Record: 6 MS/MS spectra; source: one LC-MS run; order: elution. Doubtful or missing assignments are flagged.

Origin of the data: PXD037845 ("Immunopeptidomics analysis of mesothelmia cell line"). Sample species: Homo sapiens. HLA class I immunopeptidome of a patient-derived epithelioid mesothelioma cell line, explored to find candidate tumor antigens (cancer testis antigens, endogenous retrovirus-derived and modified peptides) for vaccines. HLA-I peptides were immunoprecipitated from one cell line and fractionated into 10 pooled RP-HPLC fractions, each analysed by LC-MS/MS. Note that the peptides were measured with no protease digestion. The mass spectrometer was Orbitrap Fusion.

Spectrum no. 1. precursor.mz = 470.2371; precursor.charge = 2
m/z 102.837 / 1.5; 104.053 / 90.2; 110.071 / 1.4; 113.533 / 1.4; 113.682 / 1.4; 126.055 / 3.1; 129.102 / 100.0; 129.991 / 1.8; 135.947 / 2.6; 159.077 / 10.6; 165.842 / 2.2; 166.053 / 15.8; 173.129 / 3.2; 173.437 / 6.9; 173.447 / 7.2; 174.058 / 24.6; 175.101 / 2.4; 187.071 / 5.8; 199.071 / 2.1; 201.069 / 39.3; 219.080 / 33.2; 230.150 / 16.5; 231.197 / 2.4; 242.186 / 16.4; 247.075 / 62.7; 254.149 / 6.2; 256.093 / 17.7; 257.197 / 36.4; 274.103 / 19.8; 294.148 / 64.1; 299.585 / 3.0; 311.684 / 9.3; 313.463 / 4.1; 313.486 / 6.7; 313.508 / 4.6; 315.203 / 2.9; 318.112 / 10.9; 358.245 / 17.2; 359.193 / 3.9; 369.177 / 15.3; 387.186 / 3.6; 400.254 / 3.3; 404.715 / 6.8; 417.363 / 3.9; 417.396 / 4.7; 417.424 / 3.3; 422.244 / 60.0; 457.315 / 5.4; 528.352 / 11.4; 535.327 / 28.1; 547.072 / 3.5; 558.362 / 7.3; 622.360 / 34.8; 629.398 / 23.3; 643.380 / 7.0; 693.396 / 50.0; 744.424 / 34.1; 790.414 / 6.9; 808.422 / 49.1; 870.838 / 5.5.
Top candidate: MDASIKKM(+15.99), probability 99%
Identified fragments: 104.05 -> imm(M), 159.08 -> internal AS, 166.05 -> y1, 187.07 -> internal DA, 219.08 -> a2, 230.15 -> y2-CH4SO, 242.19 -> internal IK, 247.08 -> b2, 256.09 -> internal DAS-H2O, 257.20 -> internal KK, 274.10 -> internal DAS, 294.15 -> y2, 311.68 -> y5++, 318.11 -> b3, 358.25 -> y3-CH4SO, 387.19 -> internal DASI, 400.25 -> internal ASIK, 404.72 -> y7++, 422.24 -> y3, 457.32 -> internal SIKK, 535.33 -> y4, 558.36 -> y5-CH4SO, 622.36 -> y5, 629.40 -> y6-CH4SO, 693.40 -> y6, 744.42 -> y7-CH4SO, 790.41 -> y7-H2O, 808.42 -> y7

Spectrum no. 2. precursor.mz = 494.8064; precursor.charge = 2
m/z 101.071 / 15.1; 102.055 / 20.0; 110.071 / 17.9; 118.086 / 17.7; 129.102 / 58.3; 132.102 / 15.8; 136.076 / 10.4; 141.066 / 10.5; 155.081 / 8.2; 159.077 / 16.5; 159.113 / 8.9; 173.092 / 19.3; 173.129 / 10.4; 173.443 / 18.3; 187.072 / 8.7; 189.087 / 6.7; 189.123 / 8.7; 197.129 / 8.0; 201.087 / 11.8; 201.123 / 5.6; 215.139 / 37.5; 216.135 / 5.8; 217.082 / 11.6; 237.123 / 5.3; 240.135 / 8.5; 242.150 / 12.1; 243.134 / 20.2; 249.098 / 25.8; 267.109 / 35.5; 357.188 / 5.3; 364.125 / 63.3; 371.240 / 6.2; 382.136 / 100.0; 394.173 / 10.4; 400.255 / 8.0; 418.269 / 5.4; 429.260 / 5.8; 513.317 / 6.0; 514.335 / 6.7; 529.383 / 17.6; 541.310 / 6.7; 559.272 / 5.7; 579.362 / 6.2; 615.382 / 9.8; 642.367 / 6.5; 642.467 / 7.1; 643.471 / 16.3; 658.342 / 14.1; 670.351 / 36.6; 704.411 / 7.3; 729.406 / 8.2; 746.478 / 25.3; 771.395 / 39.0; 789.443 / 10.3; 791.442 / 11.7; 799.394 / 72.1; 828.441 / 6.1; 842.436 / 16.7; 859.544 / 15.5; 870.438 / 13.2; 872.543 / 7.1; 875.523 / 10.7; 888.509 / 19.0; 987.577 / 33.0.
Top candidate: LESKLGKTI, probability 60%
Identified fragments: 102.06 -> imm(E), 132.10 -> y1, 201.12 -> y4-NH3++, 215.14 -> a2, 243.13 -> b2, 400.26 -> y4-H2O, 418.27 -> y4, 429.26 -> b8++, 746.48 -> y7, 875.52 -> y8

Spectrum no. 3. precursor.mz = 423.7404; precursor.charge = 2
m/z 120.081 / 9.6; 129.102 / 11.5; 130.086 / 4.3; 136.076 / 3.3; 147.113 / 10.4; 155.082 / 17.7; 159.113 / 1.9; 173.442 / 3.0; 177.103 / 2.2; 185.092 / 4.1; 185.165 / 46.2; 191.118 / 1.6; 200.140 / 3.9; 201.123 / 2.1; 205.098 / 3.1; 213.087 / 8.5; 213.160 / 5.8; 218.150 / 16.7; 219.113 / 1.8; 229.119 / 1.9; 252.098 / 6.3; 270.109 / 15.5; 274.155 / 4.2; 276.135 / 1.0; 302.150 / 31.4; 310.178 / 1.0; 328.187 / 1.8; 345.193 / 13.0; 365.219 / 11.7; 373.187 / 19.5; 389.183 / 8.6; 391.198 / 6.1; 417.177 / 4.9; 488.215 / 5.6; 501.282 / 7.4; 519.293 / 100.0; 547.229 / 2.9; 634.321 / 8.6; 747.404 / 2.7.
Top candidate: VIDPGFAK, probability 95%
Identified fragments: 120.08 -> imm(F), 129.10 -> y1-H2O, 130.09 -> y1-NH3, 147.11 -> y1, 155.08 -> internal PG, 177.10 -> internal GF-CO, 185.09 -> internal DP-CO, 185.17 -> a2, 191.12 -> internal FA-CO, 200.14 -> y2-H2O, 201.12 -> y2-NH3, 205.10 -> internal GF, 213.09 -> internal DP, 213.16 -> b2, 218.15 -> y2, 219.11 -> internal FA, 229.12 -> internal ID, 270.11 -> internal DPG, 276.14 -> internal GFA, 302.15 -> internal PGF, 310.18 -> b3-H2O, 328.19 -> b3, 365.22 -> y3, 373.19 -> internal PGFA, 417.18 -> internal DPGF, 519.29 -> y5, 634.32 -> y6, 747.40 -> y7

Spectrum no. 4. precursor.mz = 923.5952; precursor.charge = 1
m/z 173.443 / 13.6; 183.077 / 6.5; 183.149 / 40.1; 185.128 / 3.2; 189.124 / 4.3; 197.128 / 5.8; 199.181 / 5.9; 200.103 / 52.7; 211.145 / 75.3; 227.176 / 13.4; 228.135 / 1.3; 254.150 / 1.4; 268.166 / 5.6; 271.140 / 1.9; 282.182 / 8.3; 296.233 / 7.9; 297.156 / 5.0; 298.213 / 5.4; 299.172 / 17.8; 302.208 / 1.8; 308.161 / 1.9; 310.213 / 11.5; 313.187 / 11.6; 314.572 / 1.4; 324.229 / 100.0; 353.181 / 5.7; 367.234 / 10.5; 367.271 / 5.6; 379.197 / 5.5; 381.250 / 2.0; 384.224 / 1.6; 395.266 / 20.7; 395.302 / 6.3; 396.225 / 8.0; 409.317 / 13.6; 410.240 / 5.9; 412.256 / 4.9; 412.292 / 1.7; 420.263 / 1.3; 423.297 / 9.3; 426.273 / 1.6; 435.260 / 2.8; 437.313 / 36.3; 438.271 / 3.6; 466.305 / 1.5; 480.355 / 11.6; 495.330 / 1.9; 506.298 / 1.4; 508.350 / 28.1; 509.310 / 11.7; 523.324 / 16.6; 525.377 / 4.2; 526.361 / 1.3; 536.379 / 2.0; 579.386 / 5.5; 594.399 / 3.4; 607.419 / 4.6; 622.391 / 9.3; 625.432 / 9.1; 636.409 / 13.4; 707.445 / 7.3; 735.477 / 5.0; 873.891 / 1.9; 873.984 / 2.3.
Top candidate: AQVPIILAV, probability 90%
Identified fragments: 189.12 -> y2, 200.10 -> b2, 299.17 -> b3, 302.21 -> y3, 379.20 -> b4-NH3, 396.23 -> b4, 509.31 -> b5, 594.40 -> a6, 622.39 -> b6, 625.43 -> y6, 735.48 -> b7

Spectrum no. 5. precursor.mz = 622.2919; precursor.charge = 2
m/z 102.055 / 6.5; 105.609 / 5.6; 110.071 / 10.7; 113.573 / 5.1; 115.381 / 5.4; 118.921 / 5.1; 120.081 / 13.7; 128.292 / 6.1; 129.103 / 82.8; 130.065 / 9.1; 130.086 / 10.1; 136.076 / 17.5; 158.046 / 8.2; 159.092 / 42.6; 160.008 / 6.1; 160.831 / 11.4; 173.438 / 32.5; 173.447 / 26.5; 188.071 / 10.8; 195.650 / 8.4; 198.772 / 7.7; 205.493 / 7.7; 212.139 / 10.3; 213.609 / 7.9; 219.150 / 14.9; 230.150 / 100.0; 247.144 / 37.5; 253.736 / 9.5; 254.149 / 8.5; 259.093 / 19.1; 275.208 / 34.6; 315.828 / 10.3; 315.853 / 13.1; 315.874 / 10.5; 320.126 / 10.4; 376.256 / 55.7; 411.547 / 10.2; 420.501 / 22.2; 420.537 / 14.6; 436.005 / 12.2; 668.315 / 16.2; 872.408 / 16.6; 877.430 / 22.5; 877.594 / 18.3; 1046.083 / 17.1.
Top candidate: no peptide assigned

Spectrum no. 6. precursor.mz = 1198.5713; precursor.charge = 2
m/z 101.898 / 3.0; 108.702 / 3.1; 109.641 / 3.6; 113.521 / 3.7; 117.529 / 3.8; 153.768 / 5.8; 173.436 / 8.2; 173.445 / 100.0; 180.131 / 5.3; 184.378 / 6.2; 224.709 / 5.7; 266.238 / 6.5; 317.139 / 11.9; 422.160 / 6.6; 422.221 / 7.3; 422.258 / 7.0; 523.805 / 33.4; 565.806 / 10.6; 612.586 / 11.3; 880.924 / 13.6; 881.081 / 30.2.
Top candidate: unidentified